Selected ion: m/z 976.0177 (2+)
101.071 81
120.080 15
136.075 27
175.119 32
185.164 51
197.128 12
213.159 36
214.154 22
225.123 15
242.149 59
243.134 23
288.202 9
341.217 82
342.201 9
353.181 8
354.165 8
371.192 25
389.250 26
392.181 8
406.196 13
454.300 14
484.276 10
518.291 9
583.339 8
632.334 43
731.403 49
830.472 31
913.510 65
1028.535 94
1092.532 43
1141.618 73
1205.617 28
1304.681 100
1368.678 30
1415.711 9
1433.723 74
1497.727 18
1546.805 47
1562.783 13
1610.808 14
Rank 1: VLQLEYLDM(+15.99)VVNETLR
Reliability: 0.90
Modifications: oxidation on M9 | Formula: C86H143N21O28S | Theoretical neutral mass: 1950.0132 Da | Cleavages seen: 13 of 15 | Protein: Cytochrome P450 3A7 (CYP3A7, P24462) | Organism: Homo sapiens | Observed mass: 1950.021 Da | Order taken from the database: V1-L2, D8-M9
Ions assigned: immonium Q at 101.071; immonium Y at 136.075; y1 at 175.119; a2 at 185.164; b2 at 213.159; internal-LQ-CO at 214.154; internal-LE-H2O at 225.123; internal-LQ at 242.149; internal-LE at 243.134; y2 at 288.202; b3 at 341.217; internal-QLE-H2O at 353.181; internal-QLE at 371.192; y3 at 389.250; internal-YLD at 392.181; internal-LEY at 406.196; b4 at 454.300; internal-LQLE at 484.276; y4 at 518.291; b5 at 583.339; y5 at 632.334; y6 at 731.403; y7 at 830.472; y8-CH4SO at 913.510; y9-CH4SO at 1028.535; y9 at 1092.532; y10-CH4SO at 1141.618; y10 at 1205.617; y11-CH4SO at 1304.681; y11 at 1368.678; b12-H2O at 1415.711; b12 at 1433.723; y12 at 1497.727; y13-CH4SO at 1546.805; b13 at 1562.783; y13 at 1610.808

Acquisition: In terms of species, the sample is from Homo sapiens. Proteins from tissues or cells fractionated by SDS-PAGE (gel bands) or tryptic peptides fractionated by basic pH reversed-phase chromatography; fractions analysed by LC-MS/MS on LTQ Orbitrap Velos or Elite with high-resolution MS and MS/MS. Sample details: clinical group: histologically normal; time: fetal; material: liver; extract: SDS-PAGE gel protein fractionation; method: gel fractionation, LTQ Orbitrap Velos; fraction: 24. How were the ions fragmented? By HCD.